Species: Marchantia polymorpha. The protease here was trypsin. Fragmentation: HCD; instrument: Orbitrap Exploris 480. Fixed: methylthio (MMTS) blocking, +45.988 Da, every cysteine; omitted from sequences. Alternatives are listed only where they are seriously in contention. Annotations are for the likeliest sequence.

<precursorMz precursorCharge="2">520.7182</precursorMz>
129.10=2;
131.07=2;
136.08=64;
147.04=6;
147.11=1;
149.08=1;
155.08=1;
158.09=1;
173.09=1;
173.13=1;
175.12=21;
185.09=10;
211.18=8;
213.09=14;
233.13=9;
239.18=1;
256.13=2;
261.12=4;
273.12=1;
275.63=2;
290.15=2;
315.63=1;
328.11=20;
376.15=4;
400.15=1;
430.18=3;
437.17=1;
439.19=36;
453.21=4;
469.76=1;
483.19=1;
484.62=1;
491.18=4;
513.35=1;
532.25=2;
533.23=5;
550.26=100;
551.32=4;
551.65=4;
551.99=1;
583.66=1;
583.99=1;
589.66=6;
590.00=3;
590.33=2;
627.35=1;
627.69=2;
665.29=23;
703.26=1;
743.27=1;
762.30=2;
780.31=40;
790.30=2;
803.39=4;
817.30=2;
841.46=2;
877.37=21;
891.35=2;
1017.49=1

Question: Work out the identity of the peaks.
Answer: y1 +R at 175.12; y2 +D at 290.15; y3 +Y at 453.21; y4 +P at 550.26; y4^2+ at 275.63; y5 +D at 665.29; y6 +D at 780.31; y7 +P at 877.37; y7^2+ at 439.19; b2 +YP at 261.12; b3 +D at 376.15; b4 +D at 491.18; y1-NH3 at 158.09; y2-NH3 at 273.12; y4-H2O at 532.25; y4-NH3 at 533.23; y6-H2O at 762.30; y7-H2O^2+ at 430.18; a2 at 233.13; int. PD-CO at 185.09; int. PD at 213.09; int. PDD at 328.11; int. PDDPYD at 703.26; Y immonium at 136.08

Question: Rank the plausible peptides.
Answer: YPDDPYDR [high, 99%]

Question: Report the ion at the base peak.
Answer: The peak at m/z 550.26 is y4: the last 4 residues (PYDR), charge 1+.

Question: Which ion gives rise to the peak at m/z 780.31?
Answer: mz=780.31; ion=y6; description=the last 6 residues (DDPYDR), charge 1+

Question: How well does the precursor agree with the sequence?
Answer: Expected m/z 520.7196; deviation -2.7 ppm.